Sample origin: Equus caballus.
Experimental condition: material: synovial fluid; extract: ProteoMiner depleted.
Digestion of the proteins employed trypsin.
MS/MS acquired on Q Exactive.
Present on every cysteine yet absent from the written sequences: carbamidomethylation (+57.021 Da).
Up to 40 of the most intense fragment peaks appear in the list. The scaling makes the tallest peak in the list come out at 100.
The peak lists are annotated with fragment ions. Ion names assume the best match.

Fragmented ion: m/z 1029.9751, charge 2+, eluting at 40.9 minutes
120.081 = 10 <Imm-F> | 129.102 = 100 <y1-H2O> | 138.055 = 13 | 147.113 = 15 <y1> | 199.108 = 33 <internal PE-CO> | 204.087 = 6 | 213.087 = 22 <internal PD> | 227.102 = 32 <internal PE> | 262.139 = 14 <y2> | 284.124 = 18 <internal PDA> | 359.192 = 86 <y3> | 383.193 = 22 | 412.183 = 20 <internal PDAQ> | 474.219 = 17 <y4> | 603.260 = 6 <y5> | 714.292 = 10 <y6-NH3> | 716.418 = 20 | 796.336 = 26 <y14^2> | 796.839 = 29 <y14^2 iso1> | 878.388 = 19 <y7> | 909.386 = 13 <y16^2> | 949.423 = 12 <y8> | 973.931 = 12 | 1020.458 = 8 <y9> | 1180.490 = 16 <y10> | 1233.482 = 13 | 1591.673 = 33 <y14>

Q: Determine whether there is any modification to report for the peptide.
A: The answer is no.

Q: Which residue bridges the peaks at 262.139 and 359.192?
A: Observed 97.053, residue mass 97.053, matched to proline (P).

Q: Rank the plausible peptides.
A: {"LKPEPDAQCAAFQEDPDK": "99%"}